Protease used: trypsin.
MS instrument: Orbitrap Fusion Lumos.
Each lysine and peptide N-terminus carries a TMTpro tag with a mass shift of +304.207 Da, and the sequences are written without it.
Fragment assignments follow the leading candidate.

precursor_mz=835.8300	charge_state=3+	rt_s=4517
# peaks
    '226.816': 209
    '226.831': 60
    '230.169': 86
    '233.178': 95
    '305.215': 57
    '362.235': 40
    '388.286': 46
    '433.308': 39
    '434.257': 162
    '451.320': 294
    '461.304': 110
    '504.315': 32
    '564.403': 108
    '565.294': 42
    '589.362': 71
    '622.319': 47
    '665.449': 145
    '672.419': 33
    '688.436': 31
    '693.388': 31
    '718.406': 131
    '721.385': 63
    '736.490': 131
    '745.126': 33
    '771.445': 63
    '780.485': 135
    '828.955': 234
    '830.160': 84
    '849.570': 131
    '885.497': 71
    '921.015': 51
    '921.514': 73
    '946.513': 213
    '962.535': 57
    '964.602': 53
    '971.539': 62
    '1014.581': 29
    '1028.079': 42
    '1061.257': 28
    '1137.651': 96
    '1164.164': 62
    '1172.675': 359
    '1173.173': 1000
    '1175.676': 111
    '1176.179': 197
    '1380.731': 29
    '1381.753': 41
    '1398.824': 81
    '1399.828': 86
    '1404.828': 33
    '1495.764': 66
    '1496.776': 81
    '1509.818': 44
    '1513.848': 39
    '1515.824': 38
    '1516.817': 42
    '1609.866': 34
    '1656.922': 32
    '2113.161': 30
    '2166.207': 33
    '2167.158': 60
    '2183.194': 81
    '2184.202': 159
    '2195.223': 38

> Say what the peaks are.
451.32 (y1+), 564.40 (y2+), 665.45 (y3+), 736.49 (y4+), 849.57 (y5+), 964.60 (y6+), 780.49 (y8++), 362.24 (b1+), 461.30 (b2+), 589.36 (b3+), 718.41 (b4+), 946.51 (b6+), 771.45 (b8++), 1656.92 (b9+), 828.96 (b9++), 885.50 (b10++), 921.02 (b11++), 971.54 (b12++), 1028.08 (b13++), 1014.58 (y12-NH3++), 962.54 (b12-H2O++), 433.31 (a2+), 830.16 (precursor-NH3+++), 305.22 (cleaved tag), 921.51 (b11++ isotope)

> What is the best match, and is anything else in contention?
GVQEIDYKDIATLK - 0.99

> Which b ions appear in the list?
b1, b2, b3, b4, b6, b8, b9, b10, b11, b12 and b13.

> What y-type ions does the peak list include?
y1, y2, y3, y4, y5, y6 and y8.